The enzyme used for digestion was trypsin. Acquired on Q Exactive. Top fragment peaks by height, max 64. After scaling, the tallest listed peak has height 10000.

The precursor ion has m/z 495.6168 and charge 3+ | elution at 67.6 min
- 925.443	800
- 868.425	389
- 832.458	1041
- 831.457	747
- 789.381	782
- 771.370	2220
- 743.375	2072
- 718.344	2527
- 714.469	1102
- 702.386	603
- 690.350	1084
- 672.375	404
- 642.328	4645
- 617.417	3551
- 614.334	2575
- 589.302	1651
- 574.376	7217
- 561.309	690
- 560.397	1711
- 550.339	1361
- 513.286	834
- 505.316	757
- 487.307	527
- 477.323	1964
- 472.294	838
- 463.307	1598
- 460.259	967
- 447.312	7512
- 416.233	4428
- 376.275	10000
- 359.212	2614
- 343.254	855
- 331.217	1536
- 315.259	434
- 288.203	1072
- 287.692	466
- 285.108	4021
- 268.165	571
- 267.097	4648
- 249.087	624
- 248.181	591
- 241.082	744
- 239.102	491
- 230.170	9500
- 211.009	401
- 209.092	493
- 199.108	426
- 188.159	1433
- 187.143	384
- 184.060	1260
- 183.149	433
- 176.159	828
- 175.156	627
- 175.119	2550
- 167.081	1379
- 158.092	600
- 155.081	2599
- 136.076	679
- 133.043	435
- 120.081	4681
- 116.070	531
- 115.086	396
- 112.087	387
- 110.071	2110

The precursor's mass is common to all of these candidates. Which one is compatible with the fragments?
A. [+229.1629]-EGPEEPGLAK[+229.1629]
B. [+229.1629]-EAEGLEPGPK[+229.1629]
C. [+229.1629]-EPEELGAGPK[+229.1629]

(A)
Matches (b and y ions) = 12 for A, 2 for B and 2 for C.

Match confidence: high, 99%
Peak annotations:
376.275  y1
230.170  cleaved tag
447.312  y2
642.328  b4
416.233  b2
617.417  y4
359.212  b1
614.334  a4
771.370  b5
743.375  a5
560.397  y3
331.217  a1
714.469  y5
513.286  b3
925.443  b7
268.165  internal PGL
868.425  b6